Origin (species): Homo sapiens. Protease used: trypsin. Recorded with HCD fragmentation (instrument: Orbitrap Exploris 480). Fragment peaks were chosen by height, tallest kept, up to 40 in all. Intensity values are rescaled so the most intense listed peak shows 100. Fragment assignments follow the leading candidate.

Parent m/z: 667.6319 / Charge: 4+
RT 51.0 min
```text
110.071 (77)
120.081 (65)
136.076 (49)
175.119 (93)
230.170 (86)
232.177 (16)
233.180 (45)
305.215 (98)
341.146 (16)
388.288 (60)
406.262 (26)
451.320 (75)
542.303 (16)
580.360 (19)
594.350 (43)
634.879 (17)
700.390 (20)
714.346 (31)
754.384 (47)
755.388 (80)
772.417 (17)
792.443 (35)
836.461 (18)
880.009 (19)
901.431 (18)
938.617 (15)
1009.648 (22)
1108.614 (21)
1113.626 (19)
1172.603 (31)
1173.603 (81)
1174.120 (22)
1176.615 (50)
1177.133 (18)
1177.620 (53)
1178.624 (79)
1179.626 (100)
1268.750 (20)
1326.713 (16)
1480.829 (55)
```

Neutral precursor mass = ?
Using (m/z − 1.00728) × 4, the mass is 2666.498 Da.

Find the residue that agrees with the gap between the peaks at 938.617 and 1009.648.
Difference 71.031, in line with alanine (A) (residue mass 71.037).

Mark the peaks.
175.119 → y1
938.617 → y5
1009.648 → y6
1268.750 → y8
634.879 → y8++
1480.829 → y10
406.262 → b1
755.388 → b4
594.350 → b5++
700.390 → b7++
341.146 → internal PDQ
120.081 → imm. F
305.215 → tag ion

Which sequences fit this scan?
  [TMTpro]-TSFDK[TMTpro]PDQMAALFK[TMTpro]R 99%

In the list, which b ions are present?
b1, b4, b5 and b7.